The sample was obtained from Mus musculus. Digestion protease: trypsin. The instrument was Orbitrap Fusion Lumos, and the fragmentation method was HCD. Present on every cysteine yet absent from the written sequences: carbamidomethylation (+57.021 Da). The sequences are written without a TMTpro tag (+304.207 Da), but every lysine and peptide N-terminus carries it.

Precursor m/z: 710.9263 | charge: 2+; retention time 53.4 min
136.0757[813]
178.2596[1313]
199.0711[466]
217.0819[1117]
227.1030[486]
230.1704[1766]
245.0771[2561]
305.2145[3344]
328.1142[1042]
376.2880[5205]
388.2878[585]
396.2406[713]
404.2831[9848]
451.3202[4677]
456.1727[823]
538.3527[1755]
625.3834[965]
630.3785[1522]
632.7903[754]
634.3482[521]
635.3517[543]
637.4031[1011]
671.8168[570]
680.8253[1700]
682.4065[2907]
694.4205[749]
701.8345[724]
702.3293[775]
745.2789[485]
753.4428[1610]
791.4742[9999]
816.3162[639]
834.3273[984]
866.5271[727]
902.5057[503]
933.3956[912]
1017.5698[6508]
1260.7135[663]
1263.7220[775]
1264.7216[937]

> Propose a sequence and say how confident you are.
VPEPGWK
Estimated confidence: very strong, 99%

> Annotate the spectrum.
451.3202	y1
637.4031	y2
694.4205	y3
791.4742	y4
396.2406	y4++
1017.5698	y6
404.2831	b1
630.3785	b3
902.5057	y5-H2O
376.2880	a1
227.1030	int(PE)
305.2145	intact tag